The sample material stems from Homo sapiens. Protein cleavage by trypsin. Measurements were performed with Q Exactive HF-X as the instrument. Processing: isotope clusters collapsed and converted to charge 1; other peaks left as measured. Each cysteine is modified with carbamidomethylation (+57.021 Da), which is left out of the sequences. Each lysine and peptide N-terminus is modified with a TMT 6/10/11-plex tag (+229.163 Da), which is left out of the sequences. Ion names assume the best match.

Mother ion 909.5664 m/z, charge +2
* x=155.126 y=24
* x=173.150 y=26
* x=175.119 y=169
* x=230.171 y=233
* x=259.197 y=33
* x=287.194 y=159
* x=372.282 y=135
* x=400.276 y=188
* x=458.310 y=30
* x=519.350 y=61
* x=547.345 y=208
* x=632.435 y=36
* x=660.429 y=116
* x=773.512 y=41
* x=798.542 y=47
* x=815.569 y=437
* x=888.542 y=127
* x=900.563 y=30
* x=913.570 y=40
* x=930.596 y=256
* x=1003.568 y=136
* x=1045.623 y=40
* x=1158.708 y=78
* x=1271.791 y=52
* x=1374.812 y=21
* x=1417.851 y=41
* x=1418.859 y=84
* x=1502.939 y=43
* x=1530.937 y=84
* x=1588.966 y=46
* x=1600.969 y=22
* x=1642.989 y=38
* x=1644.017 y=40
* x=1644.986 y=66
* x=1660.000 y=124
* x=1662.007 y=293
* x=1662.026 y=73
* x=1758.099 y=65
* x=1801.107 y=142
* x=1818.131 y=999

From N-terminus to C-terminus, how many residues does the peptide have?
Its length is 12 residues.

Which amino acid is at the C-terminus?
R, that is, arginine.

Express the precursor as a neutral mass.
The value is 1817.118 Da, the product of (m/z − 1.00728) and 2.

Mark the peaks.
175.119 is y1, 230.171 is cleaved tag, 259.197 is a1, 287.194 is b1, 372.282 is a2, 400.276 is b2, 458.310 is y4, 519.350 is a3, 547.345 is b3, 632.435 is a4, 660.429 is b4, 773.512 is b5, 798.542 is y5-NH3, 815.569 is y5, 888.542 is b6, 900.563 is parent-H2O++, 913.570 is y6-NH3, 930.596 is y6, 1003.568 is b7, 1045.623 is y7, 1158.708 is y8, 1271.791 is y9, 1417.851 is b9, 1418.859 is y10, 1502.939 is a10, 1530.937 is b10, 1644.017 is b11, 1818.131 is parent

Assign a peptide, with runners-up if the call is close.
GLFIIDDKGILR
P(correct): 99%

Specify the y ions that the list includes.
y1, y4, y5, y6, y7, y8, y9 and y10.

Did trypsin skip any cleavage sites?
Yes: after K8 (1 in all).

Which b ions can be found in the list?
b1, b2, b3, b4, b5, b6, b7, b9, b10 and b11.

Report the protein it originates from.
Peroxiredoxin-1 (PRDX1, Q06830), residues 129 to 140; the same sequence is also encoded elsewhere (other genes: 1).